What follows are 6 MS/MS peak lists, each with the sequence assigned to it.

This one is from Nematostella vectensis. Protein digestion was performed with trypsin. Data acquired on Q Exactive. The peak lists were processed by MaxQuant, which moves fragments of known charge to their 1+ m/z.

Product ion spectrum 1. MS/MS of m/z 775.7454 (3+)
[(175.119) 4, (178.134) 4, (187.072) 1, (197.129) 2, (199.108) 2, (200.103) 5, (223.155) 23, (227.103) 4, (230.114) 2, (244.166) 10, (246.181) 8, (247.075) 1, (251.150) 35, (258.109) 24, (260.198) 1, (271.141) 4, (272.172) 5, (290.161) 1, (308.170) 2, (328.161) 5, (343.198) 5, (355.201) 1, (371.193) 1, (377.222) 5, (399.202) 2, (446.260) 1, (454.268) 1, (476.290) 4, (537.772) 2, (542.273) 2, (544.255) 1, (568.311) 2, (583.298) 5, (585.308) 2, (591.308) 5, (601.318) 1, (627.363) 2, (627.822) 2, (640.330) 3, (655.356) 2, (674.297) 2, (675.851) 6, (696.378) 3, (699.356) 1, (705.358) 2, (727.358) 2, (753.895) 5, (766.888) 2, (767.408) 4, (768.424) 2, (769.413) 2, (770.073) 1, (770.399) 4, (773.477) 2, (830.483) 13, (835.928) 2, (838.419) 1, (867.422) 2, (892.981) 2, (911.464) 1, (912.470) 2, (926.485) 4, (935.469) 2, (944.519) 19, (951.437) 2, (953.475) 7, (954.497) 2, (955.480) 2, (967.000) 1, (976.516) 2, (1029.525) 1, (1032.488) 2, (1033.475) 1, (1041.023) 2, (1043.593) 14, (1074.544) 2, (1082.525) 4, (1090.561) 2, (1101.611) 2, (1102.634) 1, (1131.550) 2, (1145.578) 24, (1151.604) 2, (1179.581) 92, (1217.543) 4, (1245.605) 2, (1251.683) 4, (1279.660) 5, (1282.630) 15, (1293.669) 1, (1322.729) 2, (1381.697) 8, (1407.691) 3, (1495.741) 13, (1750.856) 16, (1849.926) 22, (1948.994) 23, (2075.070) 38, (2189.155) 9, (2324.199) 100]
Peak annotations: 246.18 is y_2 | 377.22 is y_3 | 476.29 is y_4 | 830.48 is y_8 | 944.52 is y_9 | 1043.59 is y_10 | 1251.68 is y_12 | 1322.73 is y_13 | 835.93 is y_16 2+ | 2075.07 is y_20 | 251.15 is b_2 | 308.17 is b_3 | 542.27 is b_5 | 655.36 is b_6 | 769.41 is b_7 | 1074.54 is b_10 | 537.77 is b_10 2+ | 1145.58 is b_11 | 1282.63 is b_12 | 1381.70 is b_13 | 1495.74 is b_14 | 1750.86 is b_17 | 1849.93 is b_18 | 1948.99 is b_19 | 770.40 is y_15-NH3 2+ | 1029.53 is y_20-NH3 2+ | 290.16 is b_3-H2O | 838.42 is b_8-H2O | 867.42 is b_17-NH3 2+ | 223.16 is a_2 | 627.36 is a_6 | 770.07 is parent-NH3 3+ | 199.11 is PT internal | 355.20 is PTGV internal | 454.27 is PTGVV internal | 585.31 is PTGVVM internal
Plausible peptides: {"HLGSFINSFAAHVNPTGVVMVK": 0.99}
Intensity explained: 45%

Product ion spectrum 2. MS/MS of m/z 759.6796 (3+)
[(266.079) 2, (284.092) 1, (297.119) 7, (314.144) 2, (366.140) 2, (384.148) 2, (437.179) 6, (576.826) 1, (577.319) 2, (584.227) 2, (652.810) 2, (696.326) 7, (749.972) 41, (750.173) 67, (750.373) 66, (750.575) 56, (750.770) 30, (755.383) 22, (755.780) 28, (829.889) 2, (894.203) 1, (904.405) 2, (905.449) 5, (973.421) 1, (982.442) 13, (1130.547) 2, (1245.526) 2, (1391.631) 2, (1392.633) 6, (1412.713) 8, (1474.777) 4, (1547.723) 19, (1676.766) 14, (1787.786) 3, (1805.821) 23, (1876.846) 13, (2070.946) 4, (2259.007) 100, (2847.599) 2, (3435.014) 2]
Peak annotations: 1130.55 is y_10 | 652.81 is y_12 2+ | 1391.63 is y_13 | 696.33 is y_13 2+ | 1547.72 is y_15 | 1676.77 is y_16 | 1805.82 is y_17 | 1876.85 is y_18 | 982.44 is y_19 2+ | 314.14 is b_3 | 973.42 is b_10 | 829.89 is y_16-H2O 2+ | 1787.79 is y_17-H2O | 297.12 is b_3-NH3 | 384.15 is b_4-NH3 | 584.23 is b_6-NH3
Plausible peptides: {"QGQSAEEGVSSSNTTHENSISK": 0.90}
Intensity explained: 20%

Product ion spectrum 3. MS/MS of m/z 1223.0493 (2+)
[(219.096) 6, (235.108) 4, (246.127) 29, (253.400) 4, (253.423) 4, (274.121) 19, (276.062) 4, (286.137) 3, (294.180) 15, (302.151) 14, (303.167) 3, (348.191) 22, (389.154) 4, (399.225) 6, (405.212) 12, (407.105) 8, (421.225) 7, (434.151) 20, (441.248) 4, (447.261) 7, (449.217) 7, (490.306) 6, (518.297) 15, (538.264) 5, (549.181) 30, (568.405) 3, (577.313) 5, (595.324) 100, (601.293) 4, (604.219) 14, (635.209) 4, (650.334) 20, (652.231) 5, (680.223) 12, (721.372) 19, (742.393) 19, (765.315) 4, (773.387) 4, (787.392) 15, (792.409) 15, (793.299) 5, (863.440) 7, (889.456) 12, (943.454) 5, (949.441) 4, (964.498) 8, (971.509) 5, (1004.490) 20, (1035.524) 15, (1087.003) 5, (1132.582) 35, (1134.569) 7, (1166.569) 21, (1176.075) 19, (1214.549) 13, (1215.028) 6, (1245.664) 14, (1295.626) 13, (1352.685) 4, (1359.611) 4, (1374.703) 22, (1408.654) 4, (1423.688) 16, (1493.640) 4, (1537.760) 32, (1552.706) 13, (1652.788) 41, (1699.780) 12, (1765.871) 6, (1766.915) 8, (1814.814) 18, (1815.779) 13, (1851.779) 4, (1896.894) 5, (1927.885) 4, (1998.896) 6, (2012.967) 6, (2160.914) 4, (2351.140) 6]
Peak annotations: 294.18 is y_2 | 441.25 is y_3 | 595.32 is y_5 | 742.39 is y_6 | 889.46 is y_7 | 1004.49 is y_8 | 1132.58 is y_9 | 1245.66 is y_10 | 1374.70 is y_11 | 1537.76 is y_12 | 1652.79 is y_13 | 1765.87 is y_14 | 1896.89 is y_15 | 274.12 is b_2 | 434.15 is b_3 | 549.18 is b_4 | 680.22 is b_5 | 793.30 is b_6 | 246.13 is a_2 | 1214.55 is parent-NH3 2+ | 276.06 is C[Carbamidomethyl]D internal | 302.15 is FPG internal | 407.11 is C[Carbamidomethyl]DM internal | 449.22 is FFPG internal | 538.26 is KDFF internal
Plausible peptides: {"C[Carbamidomethyl]LC[Carbamidomethyl]DMIDYEIKDFFPGFFK": 0.99}
Intensity explained: 52%

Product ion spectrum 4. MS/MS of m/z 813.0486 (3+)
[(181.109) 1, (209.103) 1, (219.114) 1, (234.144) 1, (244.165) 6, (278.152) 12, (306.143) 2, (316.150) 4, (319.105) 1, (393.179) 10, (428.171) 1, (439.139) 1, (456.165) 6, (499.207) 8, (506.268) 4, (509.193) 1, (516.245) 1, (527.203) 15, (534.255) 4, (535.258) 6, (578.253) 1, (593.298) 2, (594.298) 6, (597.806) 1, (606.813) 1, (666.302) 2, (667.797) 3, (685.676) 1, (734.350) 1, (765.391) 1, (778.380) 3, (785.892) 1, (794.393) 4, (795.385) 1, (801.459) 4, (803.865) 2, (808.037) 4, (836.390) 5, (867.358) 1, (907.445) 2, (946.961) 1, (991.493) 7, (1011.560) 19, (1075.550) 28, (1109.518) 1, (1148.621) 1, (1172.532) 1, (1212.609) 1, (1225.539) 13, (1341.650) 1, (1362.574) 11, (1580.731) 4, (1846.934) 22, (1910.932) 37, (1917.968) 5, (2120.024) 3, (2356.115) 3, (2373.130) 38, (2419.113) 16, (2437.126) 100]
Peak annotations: 778.38 is y_7 | 1075.55 is y_10 | 1212.61 is y_11 | 606.81 is y_11 2+ | 785.89 is y_15 2+ | 907.45 is y_17 2+ | 1910.93 is y_18 | 991.49 is y_19 2+ | 319.11 is b_3 | 456.17 is b_4 | 527.20 is b_5 | 867.36 is b_8 | 1225.54 is b_12 | 1362.57 is b_13 | 1011.56 is y_10-CH4SO | 1148.62 is y_11-CH4SO | 597.81 is y_11-H2O 2+ | 1846.93 is y_18-CH4SO | 946.96 is y_18-H2O 2+ | 1917.97 is y_19-CH4SO | 509.19 is b_5-H2O | 428.17 is a_4 | 499.21 is a_5 | 2437.13 is parent
Plausible peptides: {"C[Carbamidomethyl]GTHAPGWMVGAHPTVAQGM[Oxidation]VTR": 0.90}
Intensity explained: 64%

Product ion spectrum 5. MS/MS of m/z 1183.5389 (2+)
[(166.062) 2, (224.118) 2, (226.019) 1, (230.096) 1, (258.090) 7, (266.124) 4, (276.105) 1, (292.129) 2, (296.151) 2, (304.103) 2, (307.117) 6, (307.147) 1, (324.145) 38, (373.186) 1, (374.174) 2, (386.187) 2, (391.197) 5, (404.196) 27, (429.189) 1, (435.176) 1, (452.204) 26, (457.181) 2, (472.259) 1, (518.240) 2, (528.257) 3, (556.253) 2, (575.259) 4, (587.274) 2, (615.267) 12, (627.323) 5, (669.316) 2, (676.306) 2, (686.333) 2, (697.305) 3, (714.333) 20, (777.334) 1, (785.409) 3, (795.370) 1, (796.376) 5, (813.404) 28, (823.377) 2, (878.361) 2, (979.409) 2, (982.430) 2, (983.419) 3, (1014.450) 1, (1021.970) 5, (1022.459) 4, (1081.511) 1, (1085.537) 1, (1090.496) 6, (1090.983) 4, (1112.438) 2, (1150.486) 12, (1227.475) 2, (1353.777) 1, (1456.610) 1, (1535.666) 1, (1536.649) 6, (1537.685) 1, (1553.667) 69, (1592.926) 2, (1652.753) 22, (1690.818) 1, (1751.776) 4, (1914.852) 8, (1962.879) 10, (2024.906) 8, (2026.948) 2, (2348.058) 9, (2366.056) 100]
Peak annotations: 307.15 is y_2 | 404.20 is y_3 | 518.24 is y_4 | 575.26 is y_5 | 676.31 is y_6 | 823.38 is y_7 | 983.42 is y_8 | 1112.44 is y_9 | 1227.48 is y_10 | 1456.61 is y_12 | 1553.67 is y_13 | 777.33 is y_13 2+ | 1652.75 is y_14 | 1914.85 is y_16 | 1021.97 is y_17 2+ | 1090.50 is y_18 2+ | 324.15 is b_2 | 452.20 is b_3 | 615.27 is b_4 | 714.33 is b_5 | 813.40 is b_6 | 1962.88 is b_16 | 386.19 is y_3-H2O | 1535.67 is y_13-H2O | 1536.65 is y_13-NH3 | 2024.91 is y_17-H2O | 435.18 is b_3-NH3 | 697.31 is b_5-NH3 | 796.38 is b_6-NH3 | 296.15 is a_2 | 587.27 is a_4 | 785.41 is a_6 | 2366.06 is parent | 230.10 is PC[Carbamidomethyl]-CO internal | 258.09 is PC[Carbamidomethyl] internal | 266.12 is HQ internal | 292.13 is QY internal | 391.20 is QYV internal | 429.19 is HQY internal | 528.26 is HQYV internal
Plausible peptides: {"WHQYVVPTKDEC[Carbamidomethyl]FTGNPC[Carbamidomethyl]K": 0.99}
Intensity explained: 85%

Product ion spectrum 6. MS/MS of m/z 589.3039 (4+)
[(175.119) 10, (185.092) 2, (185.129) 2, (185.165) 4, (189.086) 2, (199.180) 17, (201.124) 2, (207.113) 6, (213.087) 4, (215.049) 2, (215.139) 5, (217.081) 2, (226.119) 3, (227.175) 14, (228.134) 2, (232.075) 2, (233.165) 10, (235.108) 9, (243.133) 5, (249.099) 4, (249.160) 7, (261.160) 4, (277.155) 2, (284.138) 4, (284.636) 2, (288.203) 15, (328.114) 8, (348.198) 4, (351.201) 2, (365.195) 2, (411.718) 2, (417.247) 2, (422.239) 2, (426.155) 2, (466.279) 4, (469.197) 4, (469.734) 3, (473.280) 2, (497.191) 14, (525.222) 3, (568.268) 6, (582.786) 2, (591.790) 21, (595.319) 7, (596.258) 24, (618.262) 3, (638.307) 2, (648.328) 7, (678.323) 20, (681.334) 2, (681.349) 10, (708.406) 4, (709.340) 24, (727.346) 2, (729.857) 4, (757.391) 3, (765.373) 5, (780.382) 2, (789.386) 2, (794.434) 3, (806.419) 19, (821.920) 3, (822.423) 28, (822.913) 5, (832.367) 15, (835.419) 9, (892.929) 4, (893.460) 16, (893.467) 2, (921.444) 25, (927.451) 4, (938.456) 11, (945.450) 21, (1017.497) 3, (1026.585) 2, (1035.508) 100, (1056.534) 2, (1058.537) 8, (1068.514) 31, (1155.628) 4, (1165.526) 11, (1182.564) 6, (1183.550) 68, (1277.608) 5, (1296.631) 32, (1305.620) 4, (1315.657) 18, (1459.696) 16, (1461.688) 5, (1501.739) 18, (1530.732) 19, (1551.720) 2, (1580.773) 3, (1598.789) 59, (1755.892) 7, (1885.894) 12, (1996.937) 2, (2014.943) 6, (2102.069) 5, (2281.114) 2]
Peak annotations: 351.20 is y_3 | 422.24 is y_4 | 757.39 is y_7 | 1026.59 is y_9 | 1155.63 is y_10 | 1315.66 is y_11 | 1501.74 is y_12 | 1598.79 is y_13 | 835.42 is y_14 2+ | 892.93 is y_15 2+ | 1885.89 is y_16 | 2014.94 is y_17 | 227.18 is b_2 | 277.16 is y_2-NH3 | 1996.94 is y_17-H2O | 1580.77 is b_13-NH3 | 199.18 is a_2
Plausible peptides: {"LLIETDAPWC[Carbamidomethyl]EIRPTHAGFK": 0.99}
Intensity explained: 18%
Probable co-eluting peptide: TSGKVEDDLIIFPDDIEYKR/4 at m/z 589.05, with 175.12 is y_1 | 189.09 is b_2 | 466.28 is y_3 | 595.32 is y_4 | 708.41 is y_5 | 832.37 is b_8 | 938.46 is y_7 | 945.45 is b_9 | 1035.51 is y_8 | 1058.54 is b_10